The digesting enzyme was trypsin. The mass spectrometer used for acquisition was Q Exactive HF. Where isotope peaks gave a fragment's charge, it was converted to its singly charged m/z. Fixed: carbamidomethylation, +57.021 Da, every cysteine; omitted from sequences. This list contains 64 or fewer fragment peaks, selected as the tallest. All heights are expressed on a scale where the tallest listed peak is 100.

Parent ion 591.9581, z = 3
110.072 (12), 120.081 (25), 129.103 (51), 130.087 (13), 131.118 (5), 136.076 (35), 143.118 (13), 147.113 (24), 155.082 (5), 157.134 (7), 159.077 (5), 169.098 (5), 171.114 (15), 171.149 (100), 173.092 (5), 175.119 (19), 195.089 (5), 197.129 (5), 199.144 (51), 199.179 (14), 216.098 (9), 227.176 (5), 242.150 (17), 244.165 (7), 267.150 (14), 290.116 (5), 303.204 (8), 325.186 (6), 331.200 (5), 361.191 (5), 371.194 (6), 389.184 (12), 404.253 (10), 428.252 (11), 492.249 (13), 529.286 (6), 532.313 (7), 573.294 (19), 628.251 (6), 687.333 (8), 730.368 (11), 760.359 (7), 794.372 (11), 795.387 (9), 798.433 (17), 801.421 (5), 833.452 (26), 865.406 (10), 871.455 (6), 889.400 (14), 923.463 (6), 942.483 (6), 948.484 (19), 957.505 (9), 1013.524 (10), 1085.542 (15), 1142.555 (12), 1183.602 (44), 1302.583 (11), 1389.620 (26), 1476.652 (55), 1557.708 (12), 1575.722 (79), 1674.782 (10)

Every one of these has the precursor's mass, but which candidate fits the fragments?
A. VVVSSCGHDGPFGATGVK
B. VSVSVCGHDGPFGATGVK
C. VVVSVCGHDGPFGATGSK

A; VVVSSCGHDGPFGATGVK.

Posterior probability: 99%
Fragment assignments: 171.15 is a2 | 1575.72 is y16 | 1476.65 is y15 | 199.14 is b2 | 129.10 is y1-H2O | 1389.62 is y14 | 833.45 is y9 | 120.08 is Imm-F | 147.11 is y1 | 948.48 is y10 | 1085.54 is y11 | 130.09 is y1-NH3 | 1142.56 is y12 | 1557.71 is y16-H2O | 110.07 is Imm-H | 1302.58 is y13 | 404.25 is y4 | 1674.78 is y17 | 303.20 is y3 | 532.31 is y6 | 173.09 is int(AT) | 195.09 is int(GH) | 155.08 is int(GP) | 159.08 is int(TG)